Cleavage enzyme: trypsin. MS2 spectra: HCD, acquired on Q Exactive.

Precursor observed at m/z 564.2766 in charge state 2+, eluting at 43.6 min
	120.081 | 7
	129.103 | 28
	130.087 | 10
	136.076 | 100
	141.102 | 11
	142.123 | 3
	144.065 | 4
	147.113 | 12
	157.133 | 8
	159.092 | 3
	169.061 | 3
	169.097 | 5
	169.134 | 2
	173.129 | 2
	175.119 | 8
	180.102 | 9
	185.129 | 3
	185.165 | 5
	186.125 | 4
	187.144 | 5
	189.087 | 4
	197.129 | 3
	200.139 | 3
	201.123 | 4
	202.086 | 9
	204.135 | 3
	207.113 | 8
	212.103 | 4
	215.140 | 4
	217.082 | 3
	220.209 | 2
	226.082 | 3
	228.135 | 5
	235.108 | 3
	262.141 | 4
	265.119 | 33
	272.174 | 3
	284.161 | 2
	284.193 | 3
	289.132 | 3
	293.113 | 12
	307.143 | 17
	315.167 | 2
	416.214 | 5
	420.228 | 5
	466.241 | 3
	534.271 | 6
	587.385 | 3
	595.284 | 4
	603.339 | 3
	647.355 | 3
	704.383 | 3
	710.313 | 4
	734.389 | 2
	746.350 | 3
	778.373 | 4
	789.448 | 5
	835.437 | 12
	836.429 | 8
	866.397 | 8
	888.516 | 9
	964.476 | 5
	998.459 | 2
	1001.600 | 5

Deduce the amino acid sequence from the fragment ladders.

The neutral mass calculated from the precursor m/z 564.2766 and charge 2+ is 1126.539 Da.

y series, read from the C-terminus, beginning at water plus a proton (19.018):
y1 147.113: +128.095 = K
y2 307.143: +160.030 = C(+57.02)
y3 420.228: +113.085 = L/I
y4 534.271: +114.043 = N
y5 647.355: +113.084 = L/I
y6 734.389: +87.034 = S
y7 835.437: +101.048 = T
y8 964.476: +129.039 = E
Going from the last y ion to the whole peptide (MH+): 163.07 = Y

Assigned peptide YETSLNIC[Carbamidomethyl]K, theoretical mass 1126.533 Da. The mass differences alone cannot distinguish L from I.

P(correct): 99%
Identified fragments:
y1 147.113
y2 307.143
y3 420.228
y4 534.271
y5 647.355
y6 734.389
y7 835.437
y8 964.476
b2 293.113
y1-H2O 129.103
y1-NH3 130.087
y2-H2O 289.132
a2 265.119
int SL-CO 173.129
int TS 189.087
int LN-CO 200.139
int SL 201.123
int LN 228.135
int SLN 315.167
int TSLN 416.214
imm. Y 136.076